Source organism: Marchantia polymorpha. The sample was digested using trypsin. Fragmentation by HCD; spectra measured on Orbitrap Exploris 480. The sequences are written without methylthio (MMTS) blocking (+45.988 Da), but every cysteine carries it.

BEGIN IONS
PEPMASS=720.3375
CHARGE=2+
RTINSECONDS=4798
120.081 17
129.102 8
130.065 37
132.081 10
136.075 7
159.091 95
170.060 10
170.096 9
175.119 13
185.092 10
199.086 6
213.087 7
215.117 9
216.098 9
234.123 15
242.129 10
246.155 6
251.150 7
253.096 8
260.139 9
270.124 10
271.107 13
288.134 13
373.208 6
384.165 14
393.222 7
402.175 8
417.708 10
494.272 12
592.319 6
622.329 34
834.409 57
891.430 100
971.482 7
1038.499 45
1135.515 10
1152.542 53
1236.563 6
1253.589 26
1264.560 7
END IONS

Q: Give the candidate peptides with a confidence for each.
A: WTNFGPDQTFAR (confident)

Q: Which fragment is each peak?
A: 175.119 (y1), 246.155 (y2), 393.222 (y3), 494.272 (y4), 622.329 (y5), 834.409 (y7), 417.708 (y7^2), 891.430 (y8), 1038.499 (y9), 1152.542 (y10), 1253.589 (y11), 288.134 (b2), 402.175 (b3), 1135.515 (y10-NH3), 1236.563 (y11-NH3), 270.124 (b2-H2O), 384.165 (b3-H2O), 260.139 (a2), 185.092 (internal-PD-CO), 213.087 (internal-PD), 216.098 (internal-TN), 120.081 (immonium F), 159.091 (immonium W)

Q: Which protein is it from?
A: ABC transporter domain-containing protein (AXG93_4413s1090, A0A176W398), residues 48 to 59 (other genes whose proteins hold it: 1).

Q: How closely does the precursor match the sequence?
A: The error is -1.7 ppm relative to the theoretical m/z of 720.3388.

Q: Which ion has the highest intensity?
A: m/z 891.430 is assigned as y8, that is, the last 8 residues (GPDQTFAR), charge 1+.

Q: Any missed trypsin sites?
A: Missed cleavages: none.